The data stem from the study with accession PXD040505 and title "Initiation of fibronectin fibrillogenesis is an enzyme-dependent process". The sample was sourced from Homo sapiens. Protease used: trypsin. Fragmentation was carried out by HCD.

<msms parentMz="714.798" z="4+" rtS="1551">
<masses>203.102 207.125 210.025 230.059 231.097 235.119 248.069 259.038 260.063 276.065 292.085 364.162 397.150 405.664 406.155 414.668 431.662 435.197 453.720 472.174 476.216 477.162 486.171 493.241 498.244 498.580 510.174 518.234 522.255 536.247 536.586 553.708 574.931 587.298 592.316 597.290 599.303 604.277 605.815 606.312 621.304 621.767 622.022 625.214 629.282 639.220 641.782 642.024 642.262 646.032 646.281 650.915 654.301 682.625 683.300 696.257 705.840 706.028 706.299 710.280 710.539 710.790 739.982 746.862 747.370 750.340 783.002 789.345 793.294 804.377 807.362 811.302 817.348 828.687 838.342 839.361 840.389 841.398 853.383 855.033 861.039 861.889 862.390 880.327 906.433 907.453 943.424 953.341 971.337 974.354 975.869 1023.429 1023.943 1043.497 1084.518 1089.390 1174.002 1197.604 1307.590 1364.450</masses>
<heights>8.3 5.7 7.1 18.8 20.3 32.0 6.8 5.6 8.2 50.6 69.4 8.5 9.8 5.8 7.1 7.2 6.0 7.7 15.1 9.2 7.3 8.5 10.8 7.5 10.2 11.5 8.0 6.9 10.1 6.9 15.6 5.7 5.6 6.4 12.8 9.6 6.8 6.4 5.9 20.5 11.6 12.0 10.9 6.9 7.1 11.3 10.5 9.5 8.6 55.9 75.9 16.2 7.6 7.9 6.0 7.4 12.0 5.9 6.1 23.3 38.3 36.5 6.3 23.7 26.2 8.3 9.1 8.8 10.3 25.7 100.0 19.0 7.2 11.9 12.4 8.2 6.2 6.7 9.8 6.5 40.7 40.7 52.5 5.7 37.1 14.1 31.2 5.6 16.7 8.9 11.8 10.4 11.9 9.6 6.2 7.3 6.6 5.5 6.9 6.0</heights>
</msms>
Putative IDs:
- C[Carbamidomethyl]DPHEATC[Carbamidomethyl]YDDGKTYHVGEQW[Dioxidation]QK - 90%
Mods: carbamidomethylation on C1, carbamidomethylation on C8 and dioxidation on W21
Molecular formula: C120H170N34O44S2
Calculated monoisotopic mass: 2855.1552 Da
Share of listed intensity explained: 71%
Cleavages seen: 16 of 22
Neutral mass: 2855.163 Da
Fragment annotation:
- y(3), 493.241
- y(4), 621.304
- y(5), 750.340
- y(6), 807.362
- y(7), 906.433
- y(7)^2+, 453.720
- y(8), 1043.497
- y(8)^2+, 522.255
- y(10), 1307.590
- y(10)^2+, 654.301
- y(12)^2+, 746.862
- y(12)^3+, 498.244
- y(13)^2+, 804.377
- y(13)^3+, 536.586
- y(14)^2+, 861.889
- y(14)^3+, 574.931
- y(15)^2+, 943.424
- y(15)^3+, 629.282
- y(16)^2+, 1023.429
- y(16)^3+, 682.625
- y(18)^3+, 739.982
- y(19)^2+, 1174.002
- y(19)^3+, 783.002
- y(20)^3+, 828.687
- y(20)^4+, 621.767
- y(21)^3+, 861.039
- y(21)^4+, 646.032
- b(2), 276.065
- b(4), 510.174
- b(5), 639.220
- b(7), 811.302
- b(7)^2+, 406.155
- b(8), 971.337
- b(8)^2+, 486.171
- b(10)^2+, 625.214
- b(11), 1364.450
- b(16)^2+, 975.869
- b(16)^3+, 650.915
- y(3)-NH3, 476.216
- y(4)-NH3, 604.277
- y(6)-H2O, 789.345
- y(14)-NH3^2+, 853.383
- b(7)-H2O, 793.294
- b(7)-H2O^2+, 397.150
- b(8)-H2O^2+, 477.162
- a(2), 248.069
- parent-NH3^4+, 710.539
- int. PH-CO, 207.125
- int. PH, 235.119
- int. PHE, 364.162
- int. PHEA, 435.197
- int. PHEAT, 536.247
- y(12)^3+ 13C, 498.580
- y(20)^4+ 13C, 622.022
- y(21)^4+ 13C, 646.281
- parent-NH3^4+ 13C, 710.790
- y(12)^2+ 13C, 747.370
- y(14)^2+ 13C, 862.390